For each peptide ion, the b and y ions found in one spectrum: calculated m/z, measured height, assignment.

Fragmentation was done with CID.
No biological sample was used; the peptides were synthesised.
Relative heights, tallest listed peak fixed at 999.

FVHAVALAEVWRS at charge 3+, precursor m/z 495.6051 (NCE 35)
262.151 135 y2
274.153 156 y4++
313.176 42 b6++
338.674 94 y5++
369.719 114 b7++
374.193 167 y6++
405.237 239 b8++
430.735 42 y7++
448.230 999 y3
455.240 198 b4
466.253 10 y8++
469.758 770 b9++
519.293 625 b10++
547.299 447 y4
554.309 21 b5
612.332 156 b11++
619.836 21 y11++
625.346 73 b6
676.341 302 y5
690.383 437 b12++
738.430 167 b7
747.378 83 y6
809.467 167 b8
938.509 260 b9
1037.578 21 b10

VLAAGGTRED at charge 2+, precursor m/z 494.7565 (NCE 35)
213.160 313 b2
263.087 20 y2
284.197 232 b3
289.132 20 y5++
317.643 101 y6++
355.234 232 b4
388.680 414 y8++
412.255 232 b5
419.188 61 y3
428.238 262 b9++
445.222 101 y9++
469.277 40 b6
520.236 50 y4
570.325 20 b7
577.258 192 y5
634.279 656 y6
705.316 363 y7
726.426 111 b8
776.353 999 y8
855.468 20 b9
889.437 20 y9

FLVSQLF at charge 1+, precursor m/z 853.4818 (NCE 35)
261.160 30 b2
279.170 30 y2
360.228 50 b3
407.229 20 y3
447.260 20 b4
494.261 80 y4
575.319 280 b5
593.329 60 y5
688.403 999 b6
706.413 10 y6

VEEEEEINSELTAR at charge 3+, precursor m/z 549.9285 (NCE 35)
229.118 399 b2
347.204 200 y3
452.248 200 y8++
460.288 999 y4
589.330 399 y5
616.246 200 b5
676.362 399 y6
710.334 399 y12++
745.289 999 b6
790.405 200 y7
858.373 599 b7
972.416 200 b8

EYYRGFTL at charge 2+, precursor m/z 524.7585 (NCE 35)
233.150 999 y2
293.113 51 b2
437.239 51 y4
459.211 205 b7++
460.237 102 y7++
593.341 102 y5
756.404 128 y6
816.367 205 b6
917.415 102 b7

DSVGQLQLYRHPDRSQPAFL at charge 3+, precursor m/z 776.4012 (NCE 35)
279.170 71 y2
359.156 12 b4
447.260 71 y4
487.215 12 b5
515.769 24 y9++
580.807 12 b10++
584.299 24 y10++
600.299 24 b6
649.336 95 b11++
662.351 107 y6
697.862 24 b12++
728.357 24 b7
743.881 167 y12++
755.376 59 b13++
800.423 155 y13++
818.452 59 y7
833.426 24 b14++
841.441 24 b8
864.452 297 y14++
920.995 369 y15++
933.479 48 y8
940.972 511 b16++
985.024 155 y16++
989.498 12 b17++
1004.505 59 b9
1013.534 987 y17++
1025.017 999 b18++
1030.532 155 y9
1063.069 155 y18++
1098.551 381 b19++
1160.606 24 b10
1167.591 24 y10
1297.665 36 b11

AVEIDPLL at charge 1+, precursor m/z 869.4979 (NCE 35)
300.155 40 b3
342.239 480 y3
413.239 50 b4
457.266 240 y4
528.266 430 b5
570.350 110 y5
625.319 110 b6
699.392 120 y6
738.403 999 b7

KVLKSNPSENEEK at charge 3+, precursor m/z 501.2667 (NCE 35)
147.113 30 y1
171.131 10 b3++
228.171 120 b2
235.178 30 b4++
260.124 20 y4++
276.155 90 y2
278.694 30 b5++
324.645 110 y5++
335.716 180 b6++
341.255 260 b3
368.161 70 y6++
384.242 120 b7++
405.198 110 y3
416.688 809 y7++
427.758 180 b8++
469.350 150 b4
473.709 460 y8++
492.280 390 b9++
517.225 50 y9++
519.241 140 y4
549.301 70 b10++
556.382 80 b5
581.273 230 y10++
613.822 999 b11++
637.815 809 y11++
648.284 230 y5
670.425 410 b6
678.344 509 b12++
687.349 649 y12++
735.316 180 y6
767.477 10 b7
832.368 350 y7
854.509 20 b8
1161.538 20 y10

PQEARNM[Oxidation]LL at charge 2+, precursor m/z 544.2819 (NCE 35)
226.119 280 b2
245.186 40 y2
348.675 20 b6++
355.161 170 b3
392.221 20 y3
422.193 390 b7++
426.198 40 b4
431.726 30 y7++
478.735 999 b8++
495.755 60 y8++
506.264 20 y4
582.299 80 b5
662.365 70 y5
696.342 40 b6
733.403 210 y6
843.378 70 b7
862.445 589 y7
956.462 20 b8
990.504 70 y8